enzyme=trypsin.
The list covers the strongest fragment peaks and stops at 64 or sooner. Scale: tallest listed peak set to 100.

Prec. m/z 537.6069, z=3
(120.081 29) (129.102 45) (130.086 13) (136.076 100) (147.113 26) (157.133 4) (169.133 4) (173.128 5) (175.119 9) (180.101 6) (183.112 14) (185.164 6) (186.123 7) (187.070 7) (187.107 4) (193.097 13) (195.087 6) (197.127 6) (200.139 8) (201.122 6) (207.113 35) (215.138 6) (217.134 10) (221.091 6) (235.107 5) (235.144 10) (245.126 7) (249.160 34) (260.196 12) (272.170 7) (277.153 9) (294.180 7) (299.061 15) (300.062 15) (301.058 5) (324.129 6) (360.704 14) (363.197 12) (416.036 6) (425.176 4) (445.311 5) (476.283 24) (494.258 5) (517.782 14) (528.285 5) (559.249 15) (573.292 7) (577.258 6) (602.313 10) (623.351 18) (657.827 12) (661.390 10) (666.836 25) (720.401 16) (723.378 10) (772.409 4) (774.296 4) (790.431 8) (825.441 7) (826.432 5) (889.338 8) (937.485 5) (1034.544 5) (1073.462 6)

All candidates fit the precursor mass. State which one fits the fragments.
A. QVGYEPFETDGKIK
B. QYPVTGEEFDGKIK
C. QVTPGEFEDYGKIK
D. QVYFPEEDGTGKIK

A

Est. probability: 99%
Assigned peaks: 136.08 (imm(Y)), 129.10 (y1-18), 120.08 (imm(F)), 147.11 (y1), 559.25 (b5-18), 517.78 (y9^2+), 130.09 (y1-17), 260.20 (y2), 661.39 (y6), 790.43 (y7), 200.14 (a2), 573.29 (y10-18^2+), 577.26 (b5), 1034.54 (y9), 445.31 (y4), 937.49 (y8), 772.41 (y7-18)